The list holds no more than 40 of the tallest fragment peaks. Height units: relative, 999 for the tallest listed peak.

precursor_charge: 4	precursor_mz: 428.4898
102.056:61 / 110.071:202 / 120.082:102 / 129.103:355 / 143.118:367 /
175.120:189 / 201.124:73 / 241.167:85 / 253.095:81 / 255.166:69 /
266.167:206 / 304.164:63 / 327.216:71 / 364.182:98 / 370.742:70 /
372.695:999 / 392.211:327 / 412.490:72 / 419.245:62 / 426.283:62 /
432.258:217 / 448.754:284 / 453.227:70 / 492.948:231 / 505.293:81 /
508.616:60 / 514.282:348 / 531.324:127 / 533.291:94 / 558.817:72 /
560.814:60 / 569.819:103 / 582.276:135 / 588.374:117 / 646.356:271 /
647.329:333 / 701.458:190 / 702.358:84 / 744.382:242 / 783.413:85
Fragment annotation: 175.120 (y1); 304.164 (y2); 432.258 (y3); 531.324 (y4); 266.167 (y4 2+); 646.356 (y5); 783.413 (y6); 392.211 (y6 2+); 448.754 (y7 2+); 505.293 (y8 2+); 569.819 (y9 2+); 514.282 (y12 3+); 327.216 (b3); 426.283 (b4); 702.358 (b6); 533.291 (b9 2+); 560.814 (y9-H2O 2+); 143.118 (a2); 412.490 (prec-CH4SO 4+); 253.095 (HD internal); 102.056 (imm(E)); 110.071 (imm(H))
Call: GIRVM[Oxidation]ELLHDVKER (secure)
Chemical formula: C73H127N23O22S; Mass error: +3.2 ppm; Intensity explained: 51%; Bonds covered: 12 of 13; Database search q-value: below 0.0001; From protein: Ribosome-binding factor A (rbfA, A0A1M6B4Y1); Location: 100-113; Measured neutral mass: 1709.930 Da

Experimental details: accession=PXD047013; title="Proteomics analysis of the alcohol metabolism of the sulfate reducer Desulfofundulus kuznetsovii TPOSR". The sample comes from Desulfofundulus sp. TPOSR. The proteins were cleaved with trypsin. Acquired on Orbitrap Exploris 480 with HCD.